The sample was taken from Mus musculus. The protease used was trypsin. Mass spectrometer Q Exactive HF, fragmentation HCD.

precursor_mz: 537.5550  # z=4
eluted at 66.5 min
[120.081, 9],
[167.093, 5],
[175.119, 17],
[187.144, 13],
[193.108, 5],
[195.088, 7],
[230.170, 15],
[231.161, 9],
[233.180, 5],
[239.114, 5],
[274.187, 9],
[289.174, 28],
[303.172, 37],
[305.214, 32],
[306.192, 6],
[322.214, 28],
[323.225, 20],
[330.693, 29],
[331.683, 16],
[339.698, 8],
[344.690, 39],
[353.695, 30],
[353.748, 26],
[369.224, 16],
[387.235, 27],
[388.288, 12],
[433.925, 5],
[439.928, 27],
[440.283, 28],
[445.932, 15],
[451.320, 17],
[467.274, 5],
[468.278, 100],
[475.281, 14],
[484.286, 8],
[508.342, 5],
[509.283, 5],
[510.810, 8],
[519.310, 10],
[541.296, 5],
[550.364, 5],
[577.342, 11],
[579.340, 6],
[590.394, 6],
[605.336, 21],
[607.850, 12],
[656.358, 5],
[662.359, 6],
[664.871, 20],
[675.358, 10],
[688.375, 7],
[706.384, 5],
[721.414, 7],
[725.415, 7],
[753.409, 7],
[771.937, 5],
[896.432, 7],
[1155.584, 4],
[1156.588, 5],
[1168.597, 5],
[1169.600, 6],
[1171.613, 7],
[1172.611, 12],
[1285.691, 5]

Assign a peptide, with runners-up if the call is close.
(tmtpro)-YHTINGHNAEVRK(tmtpro), probability 0.99

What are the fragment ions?
451.320 -> y1, 353.748 -> y3(2+), 510.810 -> y6(2+), 579.340 -> y7(2+), 607.850 -> y8(2+), 664.871 -> y9(2+), 721.414 -> y10(2+), 771.937 -> y11(2+), 468.278 -> b1, 605.336 -> b2, 303.172 -> b2(2+), 706.384 -> b3, 353.695 -> b3(2+), 590.394 -> y2-NH3, 656.358 -> y9-NH3(2+), 688.375 -> b3-H2O, 344.690 -> b3-H2O(2+), 440.283 -> a1, 577.342 -> a2, 167.093 -> int GH-CO, 195.088 -> int GH, 239.114 -> int HT, 305.214 -> whole tag